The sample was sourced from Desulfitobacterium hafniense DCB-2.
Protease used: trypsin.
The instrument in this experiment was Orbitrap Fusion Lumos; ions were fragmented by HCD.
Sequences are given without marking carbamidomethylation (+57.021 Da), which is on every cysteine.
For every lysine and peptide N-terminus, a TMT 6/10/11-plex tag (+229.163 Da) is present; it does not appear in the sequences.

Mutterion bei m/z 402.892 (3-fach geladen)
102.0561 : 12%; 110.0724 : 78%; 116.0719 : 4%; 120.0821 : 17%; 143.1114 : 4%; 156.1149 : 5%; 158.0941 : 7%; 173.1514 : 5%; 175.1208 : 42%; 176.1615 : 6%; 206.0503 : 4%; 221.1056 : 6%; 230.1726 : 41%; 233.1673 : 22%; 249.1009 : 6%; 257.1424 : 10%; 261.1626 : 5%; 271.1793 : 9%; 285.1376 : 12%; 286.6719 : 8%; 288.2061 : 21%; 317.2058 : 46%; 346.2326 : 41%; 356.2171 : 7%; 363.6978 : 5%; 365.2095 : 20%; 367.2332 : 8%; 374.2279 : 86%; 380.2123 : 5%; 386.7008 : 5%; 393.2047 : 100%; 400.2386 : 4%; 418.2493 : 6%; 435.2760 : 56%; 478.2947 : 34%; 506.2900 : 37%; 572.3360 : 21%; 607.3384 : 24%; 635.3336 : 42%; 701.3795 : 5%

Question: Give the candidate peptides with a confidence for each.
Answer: M(diox)LEHFIR
Certainty: strong

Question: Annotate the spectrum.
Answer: 102.0561 -> imm. E, 110.0724 -> imm. H, 120.0821 -> imm. F, 158.0941 -> y1-NH3, 175.1208 -> y1, 230.1726 -> whole tag, 233.1673 -> int(FI-CO), 257.1424 -> int(HF-CO), 261.1626 -> int(FI), 271.1793 -> y2-NH3, 285.1376 -> int(HF), 286.6719 -> y4 2+, 288.2061 -> y2, 365.2095 -> a1, 386.7008 -> b4 2+, 393.2047 -> b1, 418.2493 -> y3-NH3, 435.2760 -> y3, 478.2947 -> a2, 506.2900 -> b2, 572.3360 -> y4, 607.3384 -> a3, 635.3336 -> b3, 701.3795 -> y5